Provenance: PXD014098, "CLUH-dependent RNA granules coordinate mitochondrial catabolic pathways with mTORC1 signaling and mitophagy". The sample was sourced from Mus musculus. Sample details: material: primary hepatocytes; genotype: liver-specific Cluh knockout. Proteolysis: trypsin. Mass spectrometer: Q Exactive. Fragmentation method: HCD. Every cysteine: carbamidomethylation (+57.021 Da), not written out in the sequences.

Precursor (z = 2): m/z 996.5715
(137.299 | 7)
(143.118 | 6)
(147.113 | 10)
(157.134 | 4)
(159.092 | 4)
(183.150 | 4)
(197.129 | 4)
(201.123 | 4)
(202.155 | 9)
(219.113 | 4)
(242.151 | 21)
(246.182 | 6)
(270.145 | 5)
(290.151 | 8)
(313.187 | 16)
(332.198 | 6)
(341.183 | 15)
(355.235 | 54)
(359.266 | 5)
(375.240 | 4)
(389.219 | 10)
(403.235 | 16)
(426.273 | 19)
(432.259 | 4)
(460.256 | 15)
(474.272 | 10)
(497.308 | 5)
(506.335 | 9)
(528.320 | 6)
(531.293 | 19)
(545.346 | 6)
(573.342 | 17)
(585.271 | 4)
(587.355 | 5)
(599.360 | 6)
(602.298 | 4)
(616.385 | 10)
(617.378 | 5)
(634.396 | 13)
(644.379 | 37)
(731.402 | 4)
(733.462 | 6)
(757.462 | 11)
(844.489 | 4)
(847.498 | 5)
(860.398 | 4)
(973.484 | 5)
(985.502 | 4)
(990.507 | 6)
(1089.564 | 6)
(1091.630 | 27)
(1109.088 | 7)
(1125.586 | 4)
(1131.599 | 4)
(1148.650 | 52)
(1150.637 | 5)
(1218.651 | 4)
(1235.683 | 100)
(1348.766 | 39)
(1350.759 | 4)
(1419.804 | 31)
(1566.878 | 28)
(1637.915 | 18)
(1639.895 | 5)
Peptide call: IAK[+42.0106]AFAISGPFNVQFLVK
Estimated confidence: very likely
PTMs: acetylation on K3
Calculated monoisotopic mass: 1991.1244 Da
Error: +2.0 ppm
Source protein: Carbamoyl-phosphate synthase [ammonia], mitochondrial (Cps1, Q8C196)
Protein's organism: Mus musculus
Observed mass: 1991.128 Da
Peak annotations:
| m/z | ion |
|---|---|
| 143.12 | imm. K(ac) |
| 147.11 | y1 |
| 157.13 | a2 |
| 201.12 | internal IS |
| 219.11 | internal AF |
| 242.15 | internal AK[+42.0106] |
| 246.18 | y2 |
| 290.15 | internal AFA |
| 313.19 | internal AK[+42.0106]A |
| 332.20 | internal FAI |
| 355.24 | b3 |
| 359.27 | y3 |
| 389.22 | internal K[+42.0106]AF |
| 403.24 | internal AFAI |
| 426.27 | b4 |
| 460.26 | internal AK[+42.0106]AF |
| 506.34 | y4 |
| 545.35 | a5 |
| 573.34 | b5 |
| 616.39 | a6 |
| 634.40 | y5 |
| 644.38 | b6 |
| 733.46 | y6 |
| 757.46 | b7 |
| 844.49 | b8 |
| 847.50 | y7 |
| 1091.63 | y9 |
| 1148.65 | y10 |
| 1218.65 | y11-NH3 |
| 1235.68 | y11 |
| 1348.77 | y12 |
| 1419.80 | y13 |
| 1566.88 | y14 |
| 1637.92 | y15 |